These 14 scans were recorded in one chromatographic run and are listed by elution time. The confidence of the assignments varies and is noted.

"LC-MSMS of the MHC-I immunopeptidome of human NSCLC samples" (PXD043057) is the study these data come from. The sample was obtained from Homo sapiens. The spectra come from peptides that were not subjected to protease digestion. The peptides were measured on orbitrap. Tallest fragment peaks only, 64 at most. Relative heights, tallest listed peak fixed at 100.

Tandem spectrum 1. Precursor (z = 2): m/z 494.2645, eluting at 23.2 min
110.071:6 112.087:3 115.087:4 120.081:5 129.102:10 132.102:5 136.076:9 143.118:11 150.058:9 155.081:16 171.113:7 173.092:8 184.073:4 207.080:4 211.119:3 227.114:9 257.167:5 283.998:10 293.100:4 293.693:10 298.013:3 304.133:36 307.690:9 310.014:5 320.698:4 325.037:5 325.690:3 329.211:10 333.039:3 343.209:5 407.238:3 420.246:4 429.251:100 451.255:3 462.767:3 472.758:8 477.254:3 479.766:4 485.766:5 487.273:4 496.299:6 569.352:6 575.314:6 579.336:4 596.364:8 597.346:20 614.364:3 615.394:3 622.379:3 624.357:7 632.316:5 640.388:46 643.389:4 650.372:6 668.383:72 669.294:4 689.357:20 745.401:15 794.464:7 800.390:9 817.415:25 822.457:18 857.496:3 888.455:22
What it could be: {"VAQNARSEL": "95%"}
Theoretical neutral mass: 986.5145 Da
Protein match: Coiled-coil domain-containing protein 170 (CCDC170, Q8IYT3)
Assigned peaks: 112.087 = imm R-NH3, 132.102 = y(1), 143.118 = a(2), 171.113 = b(2), 575.314 = y(5), 689.357 = y(6), 800.390 = y(7)-NH3, 817.415 = y(7), 888.455 = y(8)

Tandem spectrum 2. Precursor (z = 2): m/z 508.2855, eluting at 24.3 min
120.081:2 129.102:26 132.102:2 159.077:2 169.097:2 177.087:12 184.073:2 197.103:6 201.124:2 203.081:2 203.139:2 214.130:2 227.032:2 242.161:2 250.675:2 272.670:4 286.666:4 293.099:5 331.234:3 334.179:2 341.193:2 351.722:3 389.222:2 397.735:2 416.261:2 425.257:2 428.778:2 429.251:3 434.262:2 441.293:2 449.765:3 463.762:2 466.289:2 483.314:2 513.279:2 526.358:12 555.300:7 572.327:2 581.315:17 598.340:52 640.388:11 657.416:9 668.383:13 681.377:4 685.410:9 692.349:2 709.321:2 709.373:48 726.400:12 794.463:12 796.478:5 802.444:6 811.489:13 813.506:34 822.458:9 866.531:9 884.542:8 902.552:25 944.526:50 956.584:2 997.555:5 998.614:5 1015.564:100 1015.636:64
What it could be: {"GRIRDQLSA": "95%"}
Theoretical neutral mass: 1014.5570 Da
Protein match: COMM domain-containing protein 9 (COMMD9, Q9P000)
Assigned peaks: 159.077 = y(2)-H2O, 177.087 = y(2), 197.103 = b(2)-NH3, 214.130 = b(2), 242.161 = b(4) 2+, 463.762 = b(8) 2+, 466.289 = b(4)-NH3, 483.314 = b(4), 513.279 = int IRDQ, 581.315 = b(5)-NH3, 598.340 = b(5), 709.373 = b(6)-NH3, 726.400 = b(6), 802.444 = y(7), 822.458 = b(7)-NH3, 1015.564 = p

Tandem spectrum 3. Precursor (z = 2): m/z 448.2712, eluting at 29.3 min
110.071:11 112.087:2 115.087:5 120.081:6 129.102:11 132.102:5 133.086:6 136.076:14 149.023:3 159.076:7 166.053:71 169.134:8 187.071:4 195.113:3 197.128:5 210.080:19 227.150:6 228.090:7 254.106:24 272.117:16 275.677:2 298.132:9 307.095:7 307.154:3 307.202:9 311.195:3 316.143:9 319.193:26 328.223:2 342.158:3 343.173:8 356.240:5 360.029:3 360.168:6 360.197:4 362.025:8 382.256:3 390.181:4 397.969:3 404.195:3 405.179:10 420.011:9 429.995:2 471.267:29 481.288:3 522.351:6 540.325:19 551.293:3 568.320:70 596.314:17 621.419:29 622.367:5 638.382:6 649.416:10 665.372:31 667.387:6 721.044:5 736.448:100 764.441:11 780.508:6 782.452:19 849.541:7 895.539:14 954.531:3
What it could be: {"DARKPPVI": "95%"}
Theoretical neutral mass: 894.5287 Da
Protein match: Forkhead-associated domain-containing protein 1 (FHAD1, B1AJZ9)
Assigned peaks: 112.087 = imm R-NH3, 132.102 = y(1), 159.076 = a(2), 187.071 = b(2), 328.223 = y(3), 343.173 = b(3), 356.240 = int ARK, 382.256 = int RKP, 471.267 = b(4), 540.325 = a(5), 551.293 = b(5)-NH3, 568.320 = b(5), 665.372 = b(6), 736.448 = a(7), 764.441 = b(7), 780.508 = y(7), 895.539 = p

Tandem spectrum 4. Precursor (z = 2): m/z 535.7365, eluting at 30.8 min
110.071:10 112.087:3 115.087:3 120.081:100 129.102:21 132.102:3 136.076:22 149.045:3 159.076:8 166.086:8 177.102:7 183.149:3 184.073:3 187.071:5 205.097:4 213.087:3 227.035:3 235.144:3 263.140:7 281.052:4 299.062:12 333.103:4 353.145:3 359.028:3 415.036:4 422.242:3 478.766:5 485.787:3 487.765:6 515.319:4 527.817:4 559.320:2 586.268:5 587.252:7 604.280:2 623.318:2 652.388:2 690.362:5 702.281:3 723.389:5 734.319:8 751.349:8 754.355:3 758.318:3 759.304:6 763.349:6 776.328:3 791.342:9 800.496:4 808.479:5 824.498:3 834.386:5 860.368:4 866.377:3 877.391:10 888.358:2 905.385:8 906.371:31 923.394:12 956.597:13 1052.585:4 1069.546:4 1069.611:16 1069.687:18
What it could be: {"FGDSRGGGGNF": "95%"}
Theoretical neutral mass: 1069.4577 Da
Protein match: Heterogeneous nuclear ribonucleoproteins A2/B1 (HNRNPA2B1, P22626)
Assigned peaks: 112.087 = imm R-NH3, 120.081 = imm F, 166.086 = y(1), 177.102 = a(2), 205.097 = b(2), 734.319 = b(8), 751.349 = y(8), 763.349 = a(9), 791.342 = b(9), 866.377 = y(9), 877.391 = a(10), 888.358 = b(10)-NH3, 905.385 = b(10), 906.371 = y(10)-NH3, 923.394 = y(10)

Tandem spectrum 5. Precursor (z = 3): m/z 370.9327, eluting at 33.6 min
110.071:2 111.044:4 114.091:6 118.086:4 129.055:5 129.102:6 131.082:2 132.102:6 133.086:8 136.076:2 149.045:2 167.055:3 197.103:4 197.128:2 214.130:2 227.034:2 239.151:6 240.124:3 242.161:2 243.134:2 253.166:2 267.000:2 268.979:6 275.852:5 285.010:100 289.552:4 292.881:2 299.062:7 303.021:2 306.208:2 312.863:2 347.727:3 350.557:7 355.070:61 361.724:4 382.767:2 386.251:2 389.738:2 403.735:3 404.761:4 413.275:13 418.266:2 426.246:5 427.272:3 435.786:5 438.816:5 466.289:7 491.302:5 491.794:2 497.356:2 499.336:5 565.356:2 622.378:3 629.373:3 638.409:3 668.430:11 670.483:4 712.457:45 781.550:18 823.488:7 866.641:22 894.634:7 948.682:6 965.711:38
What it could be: {"KRRLVKLVV": "70%"}
Assigned peaks: 118.086 = y(1), 382.767 = b(6)-NH3 2+, 438.816 = b(7)-H2O 2+, 497.356 = b(8) 2+, 670.483 = y(6), 781.550 = b(6), 866.641 = a(7), 894.634 = b(7)

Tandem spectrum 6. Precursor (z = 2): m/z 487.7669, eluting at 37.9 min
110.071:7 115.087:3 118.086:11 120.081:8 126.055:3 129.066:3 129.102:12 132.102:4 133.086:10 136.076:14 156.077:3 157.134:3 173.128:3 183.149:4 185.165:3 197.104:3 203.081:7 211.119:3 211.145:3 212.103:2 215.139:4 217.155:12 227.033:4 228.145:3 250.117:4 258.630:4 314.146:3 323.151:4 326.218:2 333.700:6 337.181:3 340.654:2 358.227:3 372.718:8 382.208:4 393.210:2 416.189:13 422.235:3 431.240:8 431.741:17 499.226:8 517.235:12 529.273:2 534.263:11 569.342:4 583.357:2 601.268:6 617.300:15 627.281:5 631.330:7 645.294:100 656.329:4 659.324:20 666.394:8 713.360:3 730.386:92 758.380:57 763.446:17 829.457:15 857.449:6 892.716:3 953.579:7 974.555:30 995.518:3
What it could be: {"GRSDTQLVV": "90%"}
Theoretical neutral mass: 973.5193 Da
Protein match: Stalled ribosome sensor GCN1 (GCN1, Q92616)
Assigned peaks: 118.086 = y(1), 197.104 = b(2)-NH3, 217.155 = y(2), 250.117 = b(5)-H2O 2+, 314.146 = b(6)-H2O 2+, 323.151 = b(6) 2+, 416.189 = b(4), 499.226 = b(5)-H2O, 517.235 = b(5), 617.300 = a(6), 627.281 = b(6)-H2O, 645.294 = b(6), 730.386 = a(7), 758.380 = b(7), 829.457 = a(8), 857.449 = b(8)

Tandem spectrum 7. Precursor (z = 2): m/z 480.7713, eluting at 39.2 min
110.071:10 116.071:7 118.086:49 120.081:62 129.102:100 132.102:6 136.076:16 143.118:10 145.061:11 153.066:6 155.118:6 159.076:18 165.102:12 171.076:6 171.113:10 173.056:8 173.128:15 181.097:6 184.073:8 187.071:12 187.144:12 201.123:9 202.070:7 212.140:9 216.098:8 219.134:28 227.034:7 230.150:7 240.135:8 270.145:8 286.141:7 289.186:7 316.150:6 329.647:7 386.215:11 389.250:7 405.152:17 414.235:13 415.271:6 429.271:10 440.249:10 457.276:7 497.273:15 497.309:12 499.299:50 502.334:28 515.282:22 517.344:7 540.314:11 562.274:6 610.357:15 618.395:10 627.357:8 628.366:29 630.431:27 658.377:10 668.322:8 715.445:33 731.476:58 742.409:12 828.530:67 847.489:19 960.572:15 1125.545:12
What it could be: {"DGLKTLNTV": "98%"}
Theoretical neutral mass: 959.5288 Da
Assigned peaks: 118.086 = y(1), 145.061 = a(2), 173.056 = b(2), 201.123 = y(2)-H2O, 219.134 = y(2), 286.141 = b(3), 316.150 = y(3)-NH3, 414.235 = b(4), 457.276 = int KTLN, 497.273 = b(5)-H2O, 515.282 = b(5), 610.357 = b(6)-H2O, 628.366 = b(6), 658.377 = y(6)-NH3, 742.409 = b(7)

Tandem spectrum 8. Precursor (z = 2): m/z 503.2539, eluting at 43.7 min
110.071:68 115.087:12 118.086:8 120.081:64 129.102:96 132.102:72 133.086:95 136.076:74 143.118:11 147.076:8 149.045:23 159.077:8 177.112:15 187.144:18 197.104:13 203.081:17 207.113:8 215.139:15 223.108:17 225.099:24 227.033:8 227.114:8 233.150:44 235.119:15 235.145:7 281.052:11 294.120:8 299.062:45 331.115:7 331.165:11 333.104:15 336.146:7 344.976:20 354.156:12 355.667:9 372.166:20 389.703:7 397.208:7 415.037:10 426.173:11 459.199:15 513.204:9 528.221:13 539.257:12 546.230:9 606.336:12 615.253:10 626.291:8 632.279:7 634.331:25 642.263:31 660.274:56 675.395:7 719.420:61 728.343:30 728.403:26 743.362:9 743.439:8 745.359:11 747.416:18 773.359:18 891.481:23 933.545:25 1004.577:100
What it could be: {"FSHSSNLTL": "98%"}
Theoretical neutral mass: 1004.4927 Da
Protein match: Zinc finger and SCAN domain-containing protein 21 (ZSCAN21, Q9Y5A6)
Assigned peaks: 110.071 = imm H, 120.081 = imm F, 132.102 = y(1), 207.113 = a(2), 215.139 = y(2)-H2O, 233.150 = y(2), 354.156 = b(3)-H2O, 372.166 = b(3), 426.173 = int HSSN, 459.199 = b(4), 528.221 = b(5)-H2O, 546.230 = b(5), 632.279 = a(6), 642.263 = b(6)-H2O, 660.274 = b(6), 745.359 = a(7), 773.359 = b(7)

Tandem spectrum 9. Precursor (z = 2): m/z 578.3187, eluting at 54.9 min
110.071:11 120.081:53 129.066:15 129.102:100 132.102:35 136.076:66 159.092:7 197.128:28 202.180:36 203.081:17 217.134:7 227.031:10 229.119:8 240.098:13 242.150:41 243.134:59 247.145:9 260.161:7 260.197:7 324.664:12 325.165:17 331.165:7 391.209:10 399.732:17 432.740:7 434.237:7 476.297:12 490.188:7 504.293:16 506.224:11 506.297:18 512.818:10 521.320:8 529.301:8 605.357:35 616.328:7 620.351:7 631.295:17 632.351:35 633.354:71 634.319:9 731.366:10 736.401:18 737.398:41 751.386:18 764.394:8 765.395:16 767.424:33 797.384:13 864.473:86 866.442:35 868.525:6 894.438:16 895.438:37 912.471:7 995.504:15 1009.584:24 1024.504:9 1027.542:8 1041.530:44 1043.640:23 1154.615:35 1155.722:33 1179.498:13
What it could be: {"KYPFFRANI": "95%"}
Theoretical neutral mass: 1154.6237 Da
Protein match: Choline kinase alpha (CHKA, P35790)
Assigned peaks: 120.081 = imm F, 132.102 = y(1), 136.076 = imm Y, 229.119 = y(2)-NH3, 432.740 = y(7) 2+, 620.351 = y(5), 767.424 = y(6), 864.473 = y(7), 1027.542 = y(8)

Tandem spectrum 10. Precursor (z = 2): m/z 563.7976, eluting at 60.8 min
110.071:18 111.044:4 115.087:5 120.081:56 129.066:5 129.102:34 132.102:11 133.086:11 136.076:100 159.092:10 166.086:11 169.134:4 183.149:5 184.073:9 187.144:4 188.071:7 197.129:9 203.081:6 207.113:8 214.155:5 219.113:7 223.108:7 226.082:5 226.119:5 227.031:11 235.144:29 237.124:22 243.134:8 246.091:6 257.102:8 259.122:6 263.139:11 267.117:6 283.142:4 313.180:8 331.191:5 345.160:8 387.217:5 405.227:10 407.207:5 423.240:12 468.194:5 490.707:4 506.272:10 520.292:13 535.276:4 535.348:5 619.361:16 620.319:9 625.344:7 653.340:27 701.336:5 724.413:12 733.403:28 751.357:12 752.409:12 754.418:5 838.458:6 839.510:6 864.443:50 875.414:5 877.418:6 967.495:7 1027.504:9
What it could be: {"RYSVFVNEL": "80%"}
Assigned peaks: 120.081 = imm F, 132.102 = y(1), 136.076 = imm Y, 243.134 = y(2)-H2O, 407.207 = b(3), 506.272 = b(4), 625.344 = a(5), 653.340 = b(5), 724.413 = a(6), 752.409 = b(6)

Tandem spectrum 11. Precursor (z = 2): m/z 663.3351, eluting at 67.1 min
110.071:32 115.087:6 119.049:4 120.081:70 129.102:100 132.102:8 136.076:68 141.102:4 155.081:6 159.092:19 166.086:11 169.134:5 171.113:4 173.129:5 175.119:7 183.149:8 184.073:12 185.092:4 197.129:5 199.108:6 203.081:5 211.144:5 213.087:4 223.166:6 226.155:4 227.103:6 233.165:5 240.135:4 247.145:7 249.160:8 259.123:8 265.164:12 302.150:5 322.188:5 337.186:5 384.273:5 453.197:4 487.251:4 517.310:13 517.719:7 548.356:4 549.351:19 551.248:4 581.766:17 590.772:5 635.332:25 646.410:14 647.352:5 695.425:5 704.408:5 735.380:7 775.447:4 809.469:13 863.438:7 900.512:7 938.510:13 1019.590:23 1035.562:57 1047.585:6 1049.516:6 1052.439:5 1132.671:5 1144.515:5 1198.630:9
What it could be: {"IYWQANLDRF": "75%"}
Assigned peaks: 120.081 = imm F, 136.076 = imm Y, 159.092 = imm W, 166.086 = y(1), 249.160 = a(2), 322.188 = y(2), 735.380 = y(6), 863.438 = y(7), 1049.516 = y(8)

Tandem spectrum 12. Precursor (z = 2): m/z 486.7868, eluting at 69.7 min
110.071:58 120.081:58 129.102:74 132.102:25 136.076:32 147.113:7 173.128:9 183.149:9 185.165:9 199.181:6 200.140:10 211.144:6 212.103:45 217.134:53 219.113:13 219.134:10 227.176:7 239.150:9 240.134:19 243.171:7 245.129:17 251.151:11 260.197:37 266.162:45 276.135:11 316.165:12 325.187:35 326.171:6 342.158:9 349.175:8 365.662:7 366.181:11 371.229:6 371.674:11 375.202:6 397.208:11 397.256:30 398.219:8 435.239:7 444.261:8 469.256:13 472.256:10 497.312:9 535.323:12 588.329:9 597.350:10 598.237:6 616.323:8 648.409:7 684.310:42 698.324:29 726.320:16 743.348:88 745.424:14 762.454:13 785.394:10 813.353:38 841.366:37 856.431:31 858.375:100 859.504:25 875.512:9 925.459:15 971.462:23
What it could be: {"PFAFIHKI": "80%"}
Assigned peaks: 110.071 = imm H, 120.081 = imm F, 132.102 = y(1), 217.134 = a(2), 243.171 = y(2)-NH3, 245.129 = b(2), 260.197 = y(2), 316.165 = b(3), 366.181 = int FAF, 397.256 = y(3), 398.219 = int FIH, 469.256 = int AFIH, 875.512 = y(7)

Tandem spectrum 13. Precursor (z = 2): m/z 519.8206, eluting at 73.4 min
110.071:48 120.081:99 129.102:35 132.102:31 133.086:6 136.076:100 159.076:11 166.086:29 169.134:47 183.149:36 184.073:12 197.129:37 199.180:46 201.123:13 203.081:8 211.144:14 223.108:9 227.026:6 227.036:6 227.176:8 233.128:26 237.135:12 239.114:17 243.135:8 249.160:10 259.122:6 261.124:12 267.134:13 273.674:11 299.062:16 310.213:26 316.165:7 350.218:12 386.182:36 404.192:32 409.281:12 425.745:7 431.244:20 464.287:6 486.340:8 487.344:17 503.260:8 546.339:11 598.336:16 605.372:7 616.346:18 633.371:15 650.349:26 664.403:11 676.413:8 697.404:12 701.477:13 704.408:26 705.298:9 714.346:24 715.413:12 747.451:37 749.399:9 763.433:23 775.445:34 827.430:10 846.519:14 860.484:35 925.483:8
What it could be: {"LLPVLVHTF": "99%"}
Theoretical neutral mass: 1037.6274 Da
Protein match: Metaxin-1 (MTX1, Q13505)
Assigned peaks: 110.071 = imm H, 120.081 = imm F, 166.086 = y(1), 199.180 = a(2), 227.176 = b(2), 267.134 = y(2), 310.213 = int LPV, 350.218 = int LVH, 386.182 = y(3)-H2O, 404.192 = y(3), 409.281 = int PVLV, 503.260 = y(4), 546.339 = int PVLVH, 598.336 = y(5)-H2O, 616.346 = y(5), 697.404 = y(6)-H2O, 715.413 = y(6)

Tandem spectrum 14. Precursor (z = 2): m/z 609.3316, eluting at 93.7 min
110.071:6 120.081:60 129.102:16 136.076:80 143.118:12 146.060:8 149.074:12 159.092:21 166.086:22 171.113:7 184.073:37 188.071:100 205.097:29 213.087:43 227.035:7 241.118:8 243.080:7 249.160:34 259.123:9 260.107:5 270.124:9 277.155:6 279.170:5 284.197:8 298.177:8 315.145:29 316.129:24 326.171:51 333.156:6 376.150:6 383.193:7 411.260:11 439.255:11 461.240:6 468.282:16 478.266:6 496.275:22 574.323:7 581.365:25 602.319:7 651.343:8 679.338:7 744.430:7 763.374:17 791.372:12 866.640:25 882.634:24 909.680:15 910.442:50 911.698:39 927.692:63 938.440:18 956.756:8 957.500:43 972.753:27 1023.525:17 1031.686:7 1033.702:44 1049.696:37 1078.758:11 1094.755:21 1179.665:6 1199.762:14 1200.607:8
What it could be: {"IYPDLLGLQW": "85%"}
Theoretical neutral mass: 1216.6492 Da
Protein match: Uncharacterized protein C15orf39 (C15orf39, Q6ZRI6)
Assigned peaks: 136.076 = imm Y, 159.092 = imm W, 205.097 = y(1), 249.160 = a(2), 277.155 = b(2), 315.145 = y(2)-H2O, 316.129 = y(2)-NH3, 333.156 = y(2), 574.323 = a(5), 602.319 = b(5)